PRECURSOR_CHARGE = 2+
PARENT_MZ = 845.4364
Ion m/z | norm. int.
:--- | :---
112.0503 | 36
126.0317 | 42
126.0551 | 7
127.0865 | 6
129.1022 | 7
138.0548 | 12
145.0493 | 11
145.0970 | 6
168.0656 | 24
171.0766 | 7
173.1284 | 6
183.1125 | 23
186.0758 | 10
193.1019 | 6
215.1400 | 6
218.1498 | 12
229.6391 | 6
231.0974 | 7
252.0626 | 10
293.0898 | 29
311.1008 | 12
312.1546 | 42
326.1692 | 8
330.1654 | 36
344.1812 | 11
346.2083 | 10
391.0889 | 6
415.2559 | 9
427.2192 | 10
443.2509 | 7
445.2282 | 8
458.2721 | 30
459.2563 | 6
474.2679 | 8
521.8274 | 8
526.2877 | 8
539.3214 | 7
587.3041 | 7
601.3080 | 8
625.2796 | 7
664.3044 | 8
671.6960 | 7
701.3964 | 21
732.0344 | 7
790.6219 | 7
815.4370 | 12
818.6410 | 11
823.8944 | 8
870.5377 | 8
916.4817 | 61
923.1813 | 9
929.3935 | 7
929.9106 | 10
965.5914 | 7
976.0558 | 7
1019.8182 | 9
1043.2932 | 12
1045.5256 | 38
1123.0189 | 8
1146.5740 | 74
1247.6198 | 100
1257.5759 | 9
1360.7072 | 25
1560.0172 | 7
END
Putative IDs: {"VTELTTQ(deam)TNNLQQAK": 0.99}
Modified residues: deamidation on Q7; Molecular formula: C70H120N20O28; Error: +0.1 ppm; Intensity explained: 54%; Backbone bonds with an ion: 10 of 14; Stretches of unproven order: V1-E3, N10-L11, A14-K15
Fragment matches:
218.1498,y2
346.2083,y3
474.2679,y4
701.3964,y6
815.4370,y7
916.4817,y8
1045.5256,y9
1146.5740,y10
1247.6198,y11
1360.7072,y12
330.1654,b3
443.2509,b4
129.1022,y1-H2O
183.1125,b2-H2O
312.1546,b3-H2O
526.2877,b5-H2O
173.1284,a2
415.2559,a4
215.1400,internal LT
231.0974,internal TE
326.1692,internal TEL-H2O
344.1812,internal TEL
445.2282,internal TELT

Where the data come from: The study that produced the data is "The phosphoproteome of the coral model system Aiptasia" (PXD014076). Sample source (organism): Exaiptasia diaphana. Recorded for this sample: material: whole anemones; extract: TiO2 phosphopeptide enrichment after high pH fractionation. Digestion enzyme: trypsin. The software merged each recognised isotope cluster into one peak at charge 1.